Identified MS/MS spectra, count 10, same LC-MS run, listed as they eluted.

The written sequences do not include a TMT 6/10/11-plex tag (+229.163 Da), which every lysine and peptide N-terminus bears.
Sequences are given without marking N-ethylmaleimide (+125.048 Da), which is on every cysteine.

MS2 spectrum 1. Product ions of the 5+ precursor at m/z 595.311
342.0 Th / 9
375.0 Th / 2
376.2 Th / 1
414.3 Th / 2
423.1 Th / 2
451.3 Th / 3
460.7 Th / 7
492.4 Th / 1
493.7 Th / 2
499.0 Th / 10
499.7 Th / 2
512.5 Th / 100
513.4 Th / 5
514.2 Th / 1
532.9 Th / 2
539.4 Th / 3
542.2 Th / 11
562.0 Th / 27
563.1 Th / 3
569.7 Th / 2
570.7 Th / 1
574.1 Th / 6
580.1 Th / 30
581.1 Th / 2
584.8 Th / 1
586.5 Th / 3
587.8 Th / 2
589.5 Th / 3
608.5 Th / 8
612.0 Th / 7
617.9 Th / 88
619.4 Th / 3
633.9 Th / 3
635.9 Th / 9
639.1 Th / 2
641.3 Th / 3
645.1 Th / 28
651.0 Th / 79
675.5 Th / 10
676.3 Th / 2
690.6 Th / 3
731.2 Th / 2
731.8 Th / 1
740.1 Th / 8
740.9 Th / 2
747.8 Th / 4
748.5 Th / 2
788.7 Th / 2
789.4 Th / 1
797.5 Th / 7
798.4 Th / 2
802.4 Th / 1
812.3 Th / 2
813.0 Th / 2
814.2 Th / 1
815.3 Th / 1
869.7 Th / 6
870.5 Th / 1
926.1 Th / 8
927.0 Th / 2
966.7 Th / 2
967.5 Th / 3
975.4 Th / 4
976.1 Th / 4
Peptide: AREDHQGENLDENLVPVAAAEGRPR (99%)
PTMs: only the fixed ones
Calculated monoisotopic mass: 2971.5063 Da
Explained intensity: 69%
Bonds covered: 8 of 24
Neutral mass: 2971.519 Da
Stretches of unproven order: A1-E3, D4-N9, V15-V17, A18-R25
Peak assignments: [(512.5, "b7++ or y10++"), (617.9, "b14+++"), (651.0, "y18+++ or b15+++"), (580.1, "b13+++"), (562.0, "y11++"), (542.2, "b12+++"), (675.5, "y13++"), (740.1, "y14++"), (926.1, "b14++"), (797.5, "y15++"), (869.7, "b13++"), (633.9, "b9++"), (586.5, "b3+"), (414.3, "y8++")]

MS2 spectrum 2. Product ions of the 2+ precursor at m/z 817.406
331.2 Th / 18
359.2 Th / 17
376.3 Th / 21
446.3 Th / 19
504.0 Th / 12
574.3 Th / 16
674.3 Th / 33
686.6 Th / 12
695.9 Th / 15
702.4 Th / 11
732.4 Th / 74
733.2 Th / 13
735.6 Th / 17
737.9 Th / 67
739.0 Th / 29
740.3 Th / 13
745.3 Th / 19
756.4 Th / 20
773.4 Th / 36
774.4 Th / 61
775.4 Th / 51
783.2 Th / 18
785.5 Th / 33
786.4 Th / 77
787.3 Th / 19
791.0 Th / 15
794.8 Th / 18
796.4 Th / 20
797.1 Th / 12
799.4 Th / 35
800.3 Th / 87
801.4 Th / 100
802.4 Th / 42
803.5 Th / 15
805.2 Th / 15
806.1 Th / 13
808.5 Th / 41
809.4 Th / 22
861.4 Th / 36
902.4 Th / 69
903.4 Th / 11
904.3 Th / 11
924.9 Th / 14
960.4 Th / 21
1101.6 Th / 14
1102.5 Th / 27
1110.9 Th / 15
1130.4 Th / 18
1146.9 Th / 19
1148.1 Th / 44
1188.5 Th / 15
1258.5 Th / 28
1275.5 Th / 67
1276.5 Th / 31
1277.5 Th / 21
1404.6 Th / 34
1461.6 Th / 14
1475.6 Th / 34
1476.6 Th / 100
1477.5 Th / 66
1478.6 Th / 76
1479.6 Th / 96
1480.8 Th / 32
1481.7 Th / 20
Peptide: ESCVECQK (99%)
PTMs: only the fixed ones
Calculated monoisotopic mass: 1632.7893 Da
Explained intensity: 29%
Bonds covered: 7 of 7
Neutral mass: 1632.797 Da
Stretches of unproven order: none
Peak assignments: [(732.4, "y3+"), (902.4, "b5+"), (1275.5, "y7+"), (808.5, "parent-H2O++"), (773.4, "b4+"), (861.4, "y4+"), (674.3, "b3+"), (1276.5, "y7+ 13C"), (1258.5, "b7+"), (1102.5, "a6+"), (960.4, "y5+"), (376.3, "y1+"), (446.3, "b2+"), (745.3, "a4+"), (1130.4, "b6+"), (331.2, "a1+"), (359.2, "b1+"), (1188.5, "y6+"), (733.2, "y3+ 13C"), (903.4, "b5+ 13C")]

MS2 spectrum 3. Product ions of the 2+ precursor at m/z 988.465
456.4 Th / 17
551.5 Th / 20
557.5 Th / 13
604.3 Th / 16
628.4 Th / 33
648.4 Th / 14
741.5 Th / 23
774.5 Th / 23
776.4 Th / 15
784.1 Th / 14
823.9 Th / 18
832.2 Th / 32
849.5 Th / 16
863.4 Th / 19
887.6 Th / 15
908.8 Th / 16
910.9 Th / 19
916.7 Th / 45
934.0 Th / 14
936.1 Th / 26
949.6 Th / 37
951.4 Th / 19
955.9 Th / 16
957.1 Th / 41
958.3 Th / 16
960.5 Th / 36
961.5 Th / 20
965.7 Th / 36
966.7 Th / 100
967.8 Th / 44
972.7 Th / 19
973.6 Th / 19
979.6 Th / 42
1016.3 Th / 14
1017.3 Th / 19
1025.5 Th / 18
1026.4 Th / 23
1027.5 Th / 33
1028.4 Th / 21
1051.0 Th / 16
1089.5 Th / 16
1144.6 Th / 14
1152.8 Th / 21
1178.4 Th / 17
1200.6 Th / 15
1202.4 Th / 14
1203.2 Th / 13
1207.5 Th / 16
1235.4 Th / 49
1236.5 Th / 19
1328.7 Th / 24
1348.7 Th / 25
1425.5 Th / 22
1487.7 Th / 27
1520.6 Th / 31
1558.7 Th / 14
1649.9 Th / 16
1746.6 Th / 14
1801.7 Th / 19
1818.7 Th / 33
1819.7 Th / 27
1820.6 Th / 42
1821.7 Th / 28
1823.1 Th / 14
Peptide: GMAGCIEQCCK (90%)
PTMs: only the fixed ones
Calculated monoisotopic mass: 1974.9077 Da
Explained intensity: 18%
Bonds covered: 7 of 10
Neutral mass: 1974.915 Da
Stretches of unproven order: G1-M2, G4-C5, C10-K11
Peak assignments: [(979.6, "parent-H2O++"), (960.5, "y4+"), (832.2, "y3+"), (1487.7, "y8+"), (774.5, "b5+"), (961.5, "y4+ 13C"), (1089.5, "y5+"), (604.3, "y2+"), (887.6, "b6+"), (1202.4, "y6+"), (1558.7, "y9+"), (1144.6, "b8+")]

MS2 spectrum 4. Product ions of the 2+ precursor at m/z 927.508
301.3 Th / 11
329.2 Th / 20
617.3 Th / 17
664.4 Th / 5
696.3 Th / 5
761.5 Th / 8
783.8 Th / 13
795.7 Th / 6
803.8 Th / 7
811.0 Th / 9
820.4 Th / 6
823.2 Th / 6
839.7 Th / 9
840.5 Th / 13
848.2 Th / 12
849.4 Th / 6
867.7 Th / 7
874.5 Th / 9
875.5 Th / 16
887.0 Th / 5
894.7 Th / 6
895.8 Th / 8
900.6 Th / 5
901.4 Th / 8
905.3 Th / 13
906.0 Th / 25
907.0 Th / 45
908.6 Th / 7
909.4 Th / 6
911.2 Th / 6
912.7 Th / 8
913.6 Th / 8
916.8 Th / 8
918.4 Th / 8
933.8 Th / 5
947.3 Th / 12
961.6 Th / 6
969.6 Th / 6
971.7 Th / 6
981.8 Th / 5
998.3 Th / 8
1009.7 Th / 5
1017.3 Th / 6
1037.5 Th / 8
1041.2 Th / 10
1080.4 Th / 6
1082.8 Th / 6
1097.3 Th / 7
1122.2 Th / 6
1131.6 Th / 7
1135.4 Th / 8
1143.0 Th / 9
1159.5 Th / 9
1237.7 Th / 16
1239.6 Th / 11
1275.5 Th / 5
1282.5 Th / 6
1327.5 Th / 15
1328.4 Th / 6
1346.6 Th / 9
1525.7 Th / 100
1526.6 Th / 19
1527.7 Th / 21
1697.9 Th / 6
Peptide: VPTPNVSVVDLTCR (90%)
PTMs: only the fixed ones
Calculated monoisotopic mass: 1852.9920 Da
Explained intensity: 33%
Bonds covered: 4 of 13
Neutral mass: 1853.001 Da
Stretches of unproven order: P2-T3, P4-V6, S7-D10, L11-R14
Peak assignments: [(1525.7, "y13+"), (329.2, "b1+"), (1526.6, "y13+ 13C"), (617.3, "y4+"), (1237.7, "b10+"), (1327.5, "y11+"), (301.3, "a1+"), (918.4, "parent-H2O++"), (820.4, "b6-NH3+"), (1328.4, "y11+ 13C"), (1017.3, "y8+"), (664.4, "y11++")]

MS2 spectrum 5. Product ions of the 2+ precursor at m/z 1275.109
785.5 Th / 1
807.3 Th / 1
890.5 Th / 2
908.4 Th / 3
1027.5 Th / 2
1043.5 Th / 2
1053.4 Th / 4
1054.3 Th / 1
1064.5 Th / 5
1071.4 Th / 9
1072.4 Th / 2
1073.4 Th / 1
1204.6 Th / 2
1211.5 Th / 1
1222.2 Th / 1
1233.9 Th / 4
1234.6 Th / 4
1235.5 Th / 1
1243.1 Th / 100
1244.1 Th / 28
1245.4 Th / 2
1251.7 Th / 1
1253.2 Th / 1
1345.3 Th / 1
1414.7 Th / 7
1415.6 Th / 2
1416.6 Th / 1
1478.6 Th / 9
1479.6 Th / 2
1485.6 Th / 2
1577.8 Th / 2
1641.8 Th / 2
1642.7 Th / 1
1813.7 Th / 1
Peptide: DCFSTYPLGFSQLQASQM(+15.99)R (90%)
PTMs: oxidation on M18
Calculated monoisotopic mass: 2548.1929 Da
Explained intensity: 18%
Bonds covered: 3 of 18
Neutral mass: 2548.203 Da
Stretches of unproven order: D1-T5, P7-F10, S11-R19
Peak assignments: [(1071.4, "b6+"), (1478.6, "y13+"), (1064.5, "y9+"), (1053.4, "b6-H2O+"), (908.4, "b5+"), (1072.4, "b6+ 13C"), (890.5, "b5-H2O+"), (1479.6, "y13+ 13C"), (1054.3, "b6-H2O+ 13C")]

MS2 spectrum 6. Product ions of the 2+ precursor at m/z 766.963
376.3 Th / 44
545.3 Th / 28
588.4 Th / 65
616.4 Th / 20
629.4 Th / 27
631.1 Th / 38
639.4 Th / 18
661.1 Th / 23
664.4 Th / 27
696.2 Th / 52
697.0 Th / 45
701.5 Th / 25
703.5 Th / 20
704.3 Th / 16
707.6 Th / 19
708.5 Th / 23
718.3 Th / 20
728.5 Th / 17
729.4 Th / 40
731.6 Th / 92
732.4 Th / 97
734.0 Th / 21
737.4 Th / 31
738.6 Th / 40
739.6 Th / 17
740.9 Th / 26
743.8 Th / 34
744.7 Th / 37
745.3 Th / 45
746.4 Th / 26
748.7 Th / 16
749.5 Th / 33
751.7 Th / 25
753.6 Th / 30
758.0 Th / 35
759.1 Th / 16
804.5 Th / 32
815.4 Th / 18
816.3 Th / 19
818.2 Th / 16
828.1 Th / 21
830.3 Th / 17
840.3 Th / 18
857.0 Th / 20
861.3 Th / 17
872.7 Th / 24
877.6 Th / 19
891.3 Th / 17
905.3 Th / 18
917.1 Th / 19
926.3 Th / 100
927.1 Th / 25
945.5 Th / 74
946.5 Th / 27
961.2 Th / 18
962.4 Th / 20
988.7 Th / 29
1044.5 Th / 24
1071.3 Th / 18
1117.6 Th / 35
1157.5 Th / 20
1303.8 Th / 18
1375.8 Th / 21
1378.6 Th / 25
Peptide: WEALTDVLK (99%)
PTMs: only the fixed ones
Calculated monoisotopic mass: 1531.9016 Da
Explained intensity: 26%
Bonds covered: 8 of 8
Neutral mass: 1531.911 Da
Stretches of unproven order: none
Peak assignments: [(945.5, "b6+"), (588.4, "y3+ or a3+"), (376.3, "y1+"), (729.4, "b4+"), (758.0, "parent-H2O++"), (1117.6, "y8+"), (804.5, "y5+"), (988.7, "y7+"), (545.3, "b2+"), (946.5, "b6+ 13C"), (1044.5, "b7+"), (703.5, "y4+"), (616.4, "b3+"), (830.3, "b5+")]

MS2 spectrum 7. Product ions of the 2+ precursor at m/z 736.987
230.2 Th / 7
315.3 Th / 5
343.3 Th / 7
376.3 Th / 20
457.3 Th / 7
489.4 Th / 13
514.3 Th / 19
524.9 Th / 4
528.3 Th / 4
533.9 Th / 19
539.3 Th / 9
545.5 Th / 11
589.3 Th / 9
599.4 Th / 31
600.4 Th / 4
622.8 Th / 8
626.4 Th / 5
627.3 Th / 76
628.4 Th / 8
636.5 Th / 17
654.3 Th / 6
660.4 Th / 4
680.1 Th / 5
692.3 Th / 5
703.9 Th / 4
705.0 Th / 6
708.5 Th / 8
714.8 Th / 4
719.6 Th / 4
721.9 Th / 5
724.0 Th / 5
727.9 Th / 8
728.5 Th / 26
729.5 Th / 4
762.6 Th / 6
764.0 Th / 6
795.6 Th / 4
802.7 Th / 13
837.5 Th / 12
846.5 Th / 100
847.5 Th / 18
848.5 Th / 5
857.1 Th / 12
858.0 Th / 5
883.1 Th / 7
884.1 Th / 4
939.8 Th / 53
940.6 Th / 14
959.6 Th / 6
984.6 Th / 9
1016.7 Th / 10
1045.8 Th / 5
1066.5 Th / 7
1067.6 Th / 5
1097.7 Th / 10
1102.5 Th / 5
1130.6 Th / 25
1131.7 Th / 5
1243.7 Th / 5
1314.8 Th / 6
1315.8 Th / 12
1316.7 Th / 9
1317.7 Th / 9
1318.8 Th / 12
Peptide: INGLPIFLK (99%)
PTMs: only the fixed ones
Calculated monoisotopic mass: 1471.9532 Da
Explained intensity: 52%
Bonds covered: 7 of 8
Neutral mass: 1471.959 Da
Stretches of unproven order: P5-I6
Peak assignments: [(846.5, "y5+"), (627.3, "b4+"), (599.4, "a4+"), (1130.6, "y8+"), (376.3, "y1+"), (514.3, "b3+"), (847.5, "y5+ 13C"), (636.5, "y3+"), (489.4, "y2+"), (837.5, "b6+"), (1097.7, "b8+"), (1016.7, "y7+"), (984.6, "b7+"), (628.4, "b4+ 13C"), (457.3, "b2+"), (343.3, "b1+"), (959.6, "y6+"), (1131.7, "y8+ 13C"), (315.3, "a1+")]

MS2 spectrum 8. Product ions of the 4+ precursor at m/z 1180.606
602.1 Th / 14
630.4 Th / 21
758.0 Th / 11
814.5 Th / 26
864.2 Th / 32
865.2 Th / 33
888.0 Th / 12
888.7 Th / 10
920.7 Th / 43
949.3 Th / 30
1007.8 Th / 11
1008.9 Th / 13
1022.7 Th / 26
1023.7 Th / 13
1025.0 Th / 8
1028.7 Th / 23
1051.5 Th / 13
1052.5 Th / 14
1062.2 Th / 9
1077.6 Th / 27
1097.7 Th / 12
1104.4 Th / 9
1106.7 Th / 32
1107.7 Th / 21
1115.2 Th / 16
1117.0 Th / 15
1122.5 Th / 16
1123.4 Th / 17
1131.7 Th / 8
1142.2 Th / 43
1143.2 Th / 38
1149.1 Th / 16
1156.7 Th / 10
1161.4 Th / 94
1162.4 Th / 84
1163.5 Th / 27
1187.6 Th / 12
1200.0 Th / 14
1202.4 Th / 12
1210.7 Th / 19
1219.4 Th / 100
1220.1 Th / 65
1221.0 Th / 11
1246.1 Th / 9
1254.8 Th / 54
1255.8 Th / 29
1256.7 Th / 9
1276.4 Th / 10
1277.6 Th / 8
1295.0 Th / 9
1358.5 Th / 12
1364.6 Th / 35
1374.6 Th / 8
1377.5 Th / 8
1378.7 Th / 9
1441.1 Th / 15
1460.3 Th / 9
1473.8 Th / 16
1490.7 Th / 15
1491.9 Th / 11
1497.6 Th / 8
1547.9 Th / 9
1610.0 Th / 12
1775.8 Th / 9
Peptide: ISGLGGMKPNTLVLGFYDDAPPQDHFLTDPAFSEPAEGTR (90%)
PTMs: only the fixed ones
Calculated monoisotopic mass: 4718.3732 Da
Explained intensity: 51%
Bonds covered: 16 of 39
Neutral mass: 4718.395 Da
Stretches of unproven order: I1-K8, P9-T11, F16-Y17, P21-D24, H25-F26, P30-E34, P35-R40
Peak assignments: [(1219.4, "b19++ or b30+++"), (1161.4, "y11+"), (1162.4, "y11+ 13C"), (1254.8, "b20++"), (1142.2, "y21++"), (920.7, "b14++"), (864.2, "b13++"), (1106.7, "y20++"), (949.3, "b15++"), (814.5, "b12++"), (630.4, "y6+"), (1115.2, "b27+++"), (1490.7, "y14+"), (1441.1, "y26++"), (1200.0, "y22++"), (602.1, "b8++"), (1610.0, "b12-H2O+"), (888.0, "y16++"), (758.0, "b11++"), (1276.4, "y12+"), (1104.4, "b17++"), (1377.5, "y13+"), (1277.6, "y12+ 13C")]

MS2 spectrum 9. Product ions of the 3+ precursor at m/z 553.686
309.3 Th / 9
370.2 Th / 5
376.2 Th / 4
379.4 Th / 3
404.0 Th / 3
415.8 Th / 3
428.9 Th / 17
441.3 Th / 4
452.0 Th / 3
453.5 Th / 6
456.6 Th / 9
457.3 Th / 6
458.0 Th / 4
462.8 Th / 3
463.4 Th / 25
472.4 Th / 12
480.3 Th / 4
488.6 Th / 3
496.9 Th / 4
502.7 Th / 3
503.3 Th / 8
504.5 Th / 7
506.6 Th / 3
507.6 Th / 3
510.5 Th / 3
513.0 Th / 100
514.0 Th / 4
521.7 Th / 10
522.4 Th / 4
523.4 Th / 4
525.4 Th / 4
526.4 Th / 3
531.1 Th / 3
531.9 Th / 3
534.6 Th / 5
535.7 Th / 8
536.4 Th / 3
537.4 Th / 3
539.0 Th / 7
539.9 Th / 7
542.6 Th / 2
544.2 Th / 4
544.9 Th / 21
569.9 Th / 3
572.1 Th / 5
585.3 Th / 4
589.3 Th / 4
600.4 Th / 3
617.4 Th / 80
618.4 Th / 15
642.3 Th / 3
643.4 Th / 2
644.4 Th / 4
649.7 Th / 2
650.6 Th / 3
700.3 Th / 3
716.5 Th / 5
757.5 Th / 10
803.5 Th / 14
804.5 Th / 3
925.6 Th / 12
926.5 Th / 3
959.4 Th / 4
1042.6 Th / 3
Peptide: ISITLVSVPFVVR (90%)
PTMs: only the fixed ones
Calculated monoisotopic mass: 1658.0334 Da
Explained intensity: 61%
Bonds covered: 5 of 12
Neutral mass: 1658.036 Da
Stretches of unproven order: I1-T4, P9-R13
Peak assignments: [(513.0, "b8-H2O++"), (617.4, "y5+"), (463.4, "b7-H2O++"), (428.9, "b6++"), (618.4, "y5+ 13C"), (803.5, "y7+"), (925.6, "b7-H2O+"), (472.4, "b7++"), (521.7, "b8++"), (757.5, "b5+"), (309.3, "y5++"), (716.5, "y6+"), (525.4, "b3-H2O+"), (644.4, "b4+"), (804.5, "y7+ 13C"), (926.5, "b7-H2O+ 13C"), (1042.6, "b8+")]

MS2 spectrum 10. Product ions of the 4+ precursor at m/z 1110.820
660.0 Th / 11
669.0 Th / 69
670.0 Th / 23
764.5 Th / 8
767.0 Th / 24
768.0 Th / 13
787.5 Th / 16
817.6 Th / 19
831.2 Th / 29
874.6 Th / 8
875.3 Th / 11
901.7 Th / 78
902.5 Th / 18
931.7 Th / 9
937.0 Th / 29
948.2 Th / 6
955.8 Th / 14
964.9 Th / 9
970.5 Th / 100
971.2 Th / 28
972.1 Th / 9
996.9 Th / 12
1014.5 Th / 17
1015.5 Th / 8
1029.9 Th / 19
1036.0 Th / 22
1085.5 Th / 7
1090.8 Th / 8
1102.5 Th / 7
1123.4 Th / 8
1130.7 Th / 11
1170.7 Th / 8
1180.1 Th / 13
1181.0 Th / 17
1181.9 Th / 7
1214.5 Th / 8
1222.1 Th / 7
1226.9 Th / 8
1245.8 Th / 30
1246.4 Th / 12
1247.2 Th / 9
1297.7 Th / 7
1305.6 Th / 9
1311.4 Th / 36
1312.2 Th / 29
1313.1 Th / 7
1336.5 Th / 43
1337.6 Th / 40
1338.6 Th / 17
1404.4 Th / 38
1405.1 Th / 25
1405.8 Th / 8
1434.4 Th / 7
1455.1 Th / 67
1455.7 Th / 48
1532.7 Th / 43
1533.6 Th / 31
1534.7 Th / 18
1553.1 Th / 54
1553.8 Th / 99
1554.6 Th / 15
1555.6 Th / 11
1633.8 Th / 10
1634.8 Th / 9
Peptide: NSNENLLPGYLKPETMVMMWTPVPNTEMSWDK (90%)
PTMs: only the fixed ones
Calculated monoisotopic mass: 4439.2282 Da
Explained intensity: 45%
Bonds covered: 10 of 31
Neutral mass: 4439.251 Da
Stretches of unproven order: N1-L7, P8-K12, P13-M16, P22-V23, P24-M28, S29-K32
Peak assignments: [(901.7, "b12++"), (669.0, "y9++"), (1455.1, "b21++"), (1553.1, "b23++"), (1532.7, "y11+"), (1336.5, "y9+"), (1337.6, "y9+ 13C"), (1404.4, "b20++"), (1311.4, "b19++"), (1533.6, "y11+ 13C"), (1245.8, "b18++"), (767.0, "y11++"), (817.6, "y12++"), (1014.5, "b7+"), (1180.1, "b17++"), (1130.7, "b16++"), (1633.8, "y12+"), (1634.8, "y12+ 13C"), (764.5, "y4+"), (1015.5, "b7+ 13C")]

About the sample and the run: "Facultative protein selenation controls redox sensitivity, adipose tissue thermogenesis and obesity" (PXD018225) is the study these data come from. Derived from Mus musculus. Protease for the digest: trypsin. Measured on LTQ Orbitrap Velos (CID). Low-resolution MS/MS; allow 0.5 m/z on fragment masses.